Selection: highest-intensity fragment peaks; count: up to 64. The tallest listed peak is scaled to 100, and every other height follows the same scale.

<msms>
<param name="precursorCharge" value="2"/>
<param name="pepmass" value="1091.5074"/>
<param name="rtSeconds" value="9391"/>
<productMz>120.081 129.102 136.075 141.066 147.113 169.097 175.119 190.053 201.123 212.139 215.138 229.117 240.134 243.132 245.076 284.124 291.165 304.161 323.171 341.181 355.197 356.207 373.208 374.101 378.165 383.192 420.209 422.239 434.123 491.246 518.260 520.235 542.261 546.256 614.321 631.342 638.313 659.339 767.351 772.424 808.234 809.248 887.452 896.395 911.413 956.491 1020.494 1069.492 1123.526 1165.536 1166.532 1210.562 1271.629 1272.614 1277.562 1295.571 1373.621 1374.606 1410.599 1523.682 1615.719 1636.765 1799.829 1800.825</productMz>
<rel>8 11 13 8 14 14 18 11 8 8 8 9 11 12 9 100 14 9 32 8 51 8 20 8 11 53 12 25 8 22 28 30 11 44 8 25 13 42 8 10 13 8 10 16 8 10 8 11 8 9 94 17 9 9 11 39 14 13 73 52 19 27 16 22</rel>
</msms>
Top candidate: PADVYLIDEPSAYLDSEQ(deam)R
Confidence: 99%
Chemical formula: C96H144N22O36
Monoisotopic mass: 2181.0114 Da
Precursor error: -5.1 ppm
Explained intensity: 66%
From protein: ATP-binding cassette sub-family E member 1 (ABCE1, P61221)
Location: 479-497
Taxon: Homo sapiens
Observed mass: 2181.000 Da
Fragment ions: 175.12: y1, 304.16: y2, 520.24: y4, 911.41: y7, 1166.53: y10, 1295.57: y11, 1410.60: y12, 1523.68: y13, 1636.77: y14, 1799.83: y15, 169.10: b2, 284.12: b3, 383.19: b4, 546.26: b5, 659.34: b6, 772.42: b7, 887.45: b8, 1277.56: y11-H2O, 355.20: a4, 518.26: a5, 631.34: a6, 201.12: int ID-CO, 229.12: int ID, 245.08: int DE, 378.17: int DVY, 491.25: int DVYL, 136.08: immonium Y, 1800.83: y15 13C

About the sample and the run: Taxon: Homo sapiens. Sample details: run type: fraction series; strain: HEK293; material: cells; dose: 250 µg peptide; fraction: 01. The digest was prepared with trypsin. Which fragmentation method? HCD.